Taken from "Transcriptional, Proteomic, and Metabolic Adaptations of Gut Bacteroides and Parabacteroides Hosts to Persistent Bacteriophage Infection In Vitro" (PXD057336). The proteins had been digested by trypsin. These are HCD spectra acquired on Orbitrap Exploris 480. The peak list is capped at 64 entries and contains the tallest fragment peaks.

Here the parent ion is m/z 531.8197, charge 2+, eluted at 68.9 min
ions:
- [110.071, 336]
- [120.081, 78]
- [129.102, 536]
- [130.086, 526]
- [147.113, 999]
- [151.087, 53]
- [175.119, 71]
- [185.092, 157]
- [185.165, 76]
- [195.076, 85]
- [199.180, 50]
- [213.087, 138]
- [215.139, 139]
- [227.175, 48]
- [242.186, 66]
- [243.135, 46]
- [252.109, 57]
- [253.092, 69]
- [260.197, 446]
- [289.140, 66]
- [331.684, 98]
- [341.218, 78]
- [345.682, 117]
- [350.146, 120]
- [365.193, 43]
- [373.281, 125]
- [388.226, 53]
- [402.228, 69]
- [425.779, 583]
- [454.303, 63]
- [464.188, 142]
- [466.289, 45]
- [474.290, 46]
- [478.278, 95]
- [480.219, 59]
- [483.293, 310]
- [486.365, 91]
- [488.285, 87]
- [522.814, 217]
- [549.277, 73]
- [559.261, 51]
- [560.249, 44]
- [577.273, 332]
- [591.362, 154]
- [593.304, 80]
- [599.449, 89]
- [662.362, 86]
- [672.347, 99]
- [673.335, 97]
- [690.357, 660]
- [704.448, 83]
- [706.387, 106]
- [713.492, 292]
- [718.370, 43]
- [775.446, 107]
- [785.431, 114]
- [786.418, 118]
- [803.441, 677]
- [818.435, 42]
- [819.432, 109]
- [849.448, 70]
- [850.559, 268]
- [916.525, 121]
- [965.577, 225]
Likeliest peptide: PDHNLLLIK, 99%
Modifications: none
Formula: C49H83N13O13
Backbone bonds with an ion: 8 of 8
Measured neutral mass: 1061.625 Da
Cleavage: one end was not made by the enzyme
Peak identities:
| m/z | ion |
|---|---|
| 147.113 | y(1)+ |
| 803.441 | b(7)+ |
| 690.357 | b(6)+ |
| 425.779 | y(7)++ |
| 129.102 | y(1)-H2O+ |
| 130.086 | y(1)-NH3+ |
| 260.197 | y(2)+ |
| 110.071 | Imm-H |
| 577.273 | b(5)+ |
| 483.293 | y(8)++ |
| 713.492 | y(6)+ |
| 965.577 | y(8)+ |
| 522.814 | prec-H2O++ |
| 185.092 | a(2)+ |
| 464.188 | b(4)+ |
| 213.087 | b(2)+ |
| 373.281 | y(3)+ |
| 916.525 | b(8)+ |
| 350.146 | b(3)+ |
| 786.418 | b(7)-NH3+ |
| 345.682 | b(6)++ |
| 785.431 | b(7)-H2O+ |
| 775.446 | a(7)+ |
| 672.347 | b(6)-H2O+ |
| 673.335 | b(6)-NH3+ |
| 478.278 | HNLL internal |
| 486.365 | y(4)+ |
| 599.449 | y(5)+ |
| 662.362 | a(6)+ |
| 195.076 | b(2)-H2O+ |
| 341.218 | NLL internal |
| 549.277 | a(5)+ |
| 402.228 | b(7)++ |
| 253.092 | DH internal |
| 289.140 | b(5)++ |
| 242.186 | y(2)-H2O+ |
| 454.303 | NLLL internal |
| 480.219 | DHNL internal |
| 252.109 | HN internal |
| 559.261 | b(5)-H2O+ |
| 199.180 | LL-CO internal |
| 227.175 | LL internal |
| 474.290 | y(8)-H2O++ |
| 560.249 | b(5)-NH3+ |
| 365.193 | HNL internal |